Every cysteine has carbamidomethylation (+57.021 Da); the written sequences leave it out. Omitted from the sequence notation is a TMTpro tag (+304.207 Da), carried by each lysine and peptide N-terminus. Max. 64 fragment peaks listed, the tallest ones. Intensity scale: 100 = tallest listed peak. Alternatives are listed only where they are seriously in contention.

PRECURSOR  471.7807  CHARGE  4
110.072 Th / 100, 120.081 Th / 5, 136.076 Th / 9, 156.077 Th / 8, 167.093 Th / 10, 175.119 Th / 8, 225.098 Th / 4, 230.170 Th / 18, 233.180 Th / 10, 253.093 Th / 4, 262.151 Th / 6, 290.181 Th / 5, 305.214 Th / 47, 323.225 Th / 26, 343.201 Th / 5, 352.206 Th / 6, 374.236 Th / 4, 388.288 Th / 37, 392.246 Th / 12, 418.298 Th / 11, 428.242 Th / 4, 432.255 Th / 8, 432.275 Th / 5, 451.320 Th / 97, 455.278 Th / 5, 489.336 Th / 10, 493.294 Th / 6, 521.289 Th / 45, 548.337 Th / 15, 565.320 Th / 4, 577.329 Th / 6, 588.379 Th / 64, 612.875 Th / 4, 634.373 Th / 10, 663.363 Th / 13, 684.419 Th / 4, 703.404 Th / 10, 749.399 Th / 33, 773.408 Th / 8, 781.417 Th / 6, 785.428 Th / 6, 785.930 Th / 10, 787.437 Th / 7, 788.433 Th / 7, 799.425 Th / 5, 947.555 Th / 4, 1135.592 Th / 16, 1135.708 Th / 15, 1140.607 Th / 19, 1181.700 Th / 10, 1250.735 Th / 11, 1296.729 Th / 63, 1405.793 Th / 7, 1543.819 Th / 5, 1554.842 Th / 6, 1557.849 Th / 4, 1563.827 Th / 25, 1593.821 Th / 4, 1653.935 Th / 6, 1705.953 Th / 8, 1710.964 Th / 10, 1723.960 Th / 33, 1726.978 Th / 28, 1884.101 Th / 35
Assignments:
- y1+ +K, 451.320
- y2+ +H, 588.379
- y3+ +N[+0.9840], 703.404
- y3++, 352.206
- y4+ +K, 1135.708
- y5+ +D, 1250.735
- y6+++ +L, 455.278
- b1+ +S, 392.246
- b2+ +E, 521.289
- b3+ +L, 634.373
- b4+ +D, 749.399
- b5+ +K, 1181.700
- b6+ +N[+0.9840], 1296.729
- a2+, 493.294
- prec+, 1884.101
- N[+0.9840]H-CO internal, 225.098
- N[+0.9840]H internal, 253.093
- DK internal, 548.337
- DKN[+0.9840] internal, 663.363
- immonium H, 110.072
- cleaved tag, 305.214
ID: SELDKN[+0.9840]HK (very high)
Modified residues: deamidation on N6 | Elemental formula: C64[13C]21H141N15[15N]6O25 | Calculated mass: 1883.0934 Da | Precursor mass error: +0.1 ppm | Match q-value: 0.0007 | Organism: Python bivittatus | Neutral mass: 1883.094 Da

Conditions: The analysed material came from Python bivittatus. The sample: material: heart ventricle tissue; mixed: pooled feeding timepoints (TMT multiplex). The protease used was trypsin. Recorded on Q Exactive HF-X. Processing: isotope clusters collapsed and converted to charge 1; other peaks left as measured.